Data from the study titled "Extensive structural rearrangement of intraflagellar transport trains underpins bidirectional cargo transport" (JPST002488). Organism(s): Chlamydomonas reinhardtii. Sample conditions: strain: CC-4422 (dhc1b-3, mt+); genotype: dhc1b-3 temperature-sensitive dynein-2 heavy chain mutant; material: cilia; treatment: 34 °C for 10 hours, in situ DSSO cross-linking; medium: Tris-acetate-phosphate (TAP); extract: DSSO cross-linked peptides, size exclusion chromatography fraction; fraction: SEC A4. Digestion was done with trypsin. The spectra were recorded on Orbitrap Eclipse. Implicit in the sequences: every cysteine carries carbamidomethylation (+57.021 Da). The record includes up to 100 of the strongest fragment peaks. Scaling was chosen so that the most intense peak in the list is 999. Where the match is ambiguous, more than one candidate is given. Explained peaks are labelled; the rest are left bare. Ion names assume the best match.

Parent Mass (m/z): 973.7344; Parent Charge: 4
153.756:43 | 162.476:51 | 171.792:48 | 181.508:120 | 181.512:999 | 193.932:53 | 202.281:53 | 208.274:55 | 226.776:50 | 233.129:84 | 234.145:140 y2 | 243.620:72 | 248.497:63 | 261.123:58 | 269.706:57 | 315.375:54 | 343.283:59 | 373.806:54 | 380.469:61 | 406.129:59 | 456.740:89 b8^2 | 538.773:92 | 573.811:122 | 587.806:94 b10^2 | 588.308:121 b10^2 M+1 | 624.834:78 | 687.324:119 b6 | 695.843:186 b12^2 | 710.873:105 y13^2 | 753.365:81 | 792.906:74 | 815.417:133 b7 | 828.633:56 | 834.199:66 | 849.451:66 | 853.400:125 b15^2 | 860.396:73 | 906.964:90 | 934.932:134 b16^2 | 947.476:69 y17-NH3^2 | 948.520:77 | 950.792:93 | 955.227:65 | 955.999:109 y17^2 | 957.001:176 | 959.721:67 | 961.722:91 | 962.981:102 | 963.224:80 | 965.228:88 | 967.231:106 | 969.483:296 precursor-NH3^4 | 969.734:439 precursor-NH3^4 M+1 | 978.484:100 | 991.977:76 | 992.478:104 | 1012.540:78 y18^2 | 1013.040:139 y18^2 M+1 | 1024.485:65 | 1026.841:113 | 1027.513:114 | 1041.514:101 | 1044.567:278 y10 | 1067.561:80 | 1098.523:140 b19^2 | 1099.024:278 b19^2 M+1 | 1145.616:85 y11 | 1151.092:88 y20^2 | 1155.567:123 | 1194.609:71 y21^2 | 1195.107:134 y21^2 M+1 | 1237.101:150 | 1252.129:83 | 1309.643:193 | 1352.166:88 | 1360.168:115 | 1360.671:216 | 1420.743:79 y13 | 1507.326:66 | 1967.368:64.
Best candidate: LRMNGDKPYVTDNSNYIVDLYFQTPIKDSQAASK [good]
PTMs: none
Calculated mass: 3890.9149 Da
Precursor error: -1.6 ppm
Explained intensity: 38%
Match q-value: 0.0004
Protein's organism: Chlamydomonas reinhardtii
Order taken from the database: L1-D6, Y9-V10, T11-D12, V18-D19, L20-Y21, F22-Q23, P25-A32, S33-K34